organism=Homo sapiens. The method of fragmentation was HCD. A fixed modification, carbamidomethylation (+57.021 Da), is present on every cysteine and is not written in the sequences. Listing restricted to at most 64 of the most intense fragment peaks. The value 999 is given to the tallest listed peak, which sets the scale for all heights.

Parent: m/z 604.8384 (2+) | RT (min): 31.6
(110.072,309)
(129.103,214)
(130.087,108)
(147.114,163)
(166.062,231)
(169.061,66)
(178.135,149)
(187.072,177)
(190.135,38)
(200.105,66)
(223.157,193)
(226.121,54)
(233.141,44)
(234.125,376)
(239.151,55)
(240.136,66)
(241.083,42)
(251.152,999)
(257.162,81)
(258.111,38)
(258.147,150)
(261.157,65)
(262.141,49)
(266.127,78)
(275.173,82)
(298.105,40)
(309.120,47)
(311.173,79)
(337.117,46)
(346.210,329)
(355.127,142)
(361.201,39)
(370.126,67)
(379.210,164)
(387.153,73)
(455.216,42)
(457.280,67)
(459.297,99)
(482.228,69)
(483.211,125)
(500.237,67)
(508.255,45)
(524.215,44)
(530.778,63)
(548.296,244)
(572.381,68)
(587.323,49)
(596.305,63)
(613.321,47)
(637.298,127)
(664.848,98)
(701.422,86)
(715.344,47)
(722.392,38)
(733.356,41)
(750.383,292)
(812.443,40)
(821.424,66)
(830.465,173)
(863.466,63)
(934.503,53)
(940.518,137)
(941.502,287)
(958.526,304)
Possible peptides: {"LHQEELIAQK": 0.99}
Modifications: none | Chemical formula: C53H89N15O17 | Monoisotopic mass: 1207.6561 Da | Precursor error: +5.1 ppm | Intensity explained: 67% | Cleavages seen: 9 of 9 | Residues whose order the peaks leave open: none
Annotation: 110.072: imm. H, 129.103: y1-H2O, 130.087: y1-NH3, 147.114: y1, 200.105: int. AQ, 223.157: a2, 233.141: b2-H2O, 251.152: b2, 257.162: y2-H2O, 258.111: int. QE, 258.147: y2-NH3, 266.127: int. HQ, 275.173: y2, 346.210: y3, 361.201: b3-H2O, 379.210: b3, 387.153: int. QEE, 459.297: y4, 500.237: int. QEEL, 508.255: b4, 524.215: int. HQEE, 548.296: y9(2+), 572.381: y5, 637.298: b5, 701.422: y6, 722.392: a6, 733.356: b6-NH3, 750.383: b6, 830.465: y7, 863.466: b7, 934.503: b8, 940.518: y8-H2O, 941.502: y8-NH3, 958.526: y8